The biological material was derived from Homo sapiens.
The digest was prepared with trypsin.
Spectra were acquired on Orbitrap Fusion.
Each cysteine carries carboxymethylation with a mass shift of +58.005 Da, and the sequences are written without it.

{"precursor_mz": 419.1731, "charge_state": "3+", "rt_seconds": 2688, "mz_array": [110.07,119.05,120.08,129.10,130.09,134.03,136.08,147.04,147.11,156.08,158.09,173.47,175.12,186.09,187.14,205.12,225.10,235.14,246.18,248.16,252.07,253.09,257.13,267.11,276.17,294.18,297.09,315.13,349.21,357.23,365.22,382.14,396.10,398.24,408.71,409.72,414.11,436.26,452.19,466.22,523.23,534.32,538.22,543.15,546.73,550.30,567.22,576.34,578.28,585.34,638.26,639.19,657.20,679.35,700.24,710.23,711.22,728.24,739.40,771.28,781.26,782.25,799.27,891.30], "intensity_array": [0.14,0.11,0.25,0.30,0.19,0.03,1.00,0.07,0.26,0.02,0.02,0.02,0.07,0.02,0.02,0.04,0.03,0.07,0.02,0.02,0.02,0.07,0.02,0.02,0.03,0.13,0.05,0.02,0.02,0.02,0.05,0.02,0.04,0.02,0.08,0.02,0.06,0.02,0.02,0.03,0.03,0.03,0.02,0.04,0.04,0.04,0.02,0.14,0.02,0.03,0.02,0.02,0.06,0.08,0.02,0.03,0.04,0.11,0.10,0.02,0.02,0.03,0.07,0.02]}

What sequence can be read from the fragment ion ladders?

Precursor m/z 419.1731, charge 3+, neutral mass 1254.497 Da.

Stepping through the y ions from the C-terminus, beginning from water plus a proton (19.018):
y1 147.11: +128.09 = K
y2 294.18: +147.07 = F
y3 365.22: +71.04 = A
y4 436.26: +71.04 = A
y5 550.30: +114.04 = N
y6 679.35: +129.05 = E
Beyond the last y ion, up to the whole peptide (MH+): 576.15 = residues left unassigned

What the steps support is [gap 576.15]ENAAFK; they leave the rest open.

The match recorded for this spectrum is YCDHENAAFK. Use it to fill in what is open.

YC(+58.01)DH accounts for the 576.15 gap (calc. 576.164).
Calculated mass 1254.498 Da; observed 1254.497 Da.

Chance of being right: 99%
Peak assignments:
- 110.07: imm H
- 120.08: imm F
- 129.10: y1-H2O
- 130.09: y1-NH3
- 136.08: imm Y
- 147.11: y1
- 158.09: int. NA-CO
- 186.09: int. NA
- 225.10: int. DH-CO
- 253.09: int. DH
- 257.13: int. NAA
- 267.11: int. HE
- 276.17: y2-H2O
- 294.18: y2
- 297.09: a2
- 315.13: int. ENA
- 365.22: y3
- 382.14: int. DHE
- 408.71: y7++
- 414.11: int. CDH
- 436.26: y4
- 452.19: int. HENA
- 466.22: y8++
- 543.15: int. CDHE
- 546.73: y9++
- 550.30: y5
- 679.35: y6
- 891.30: b7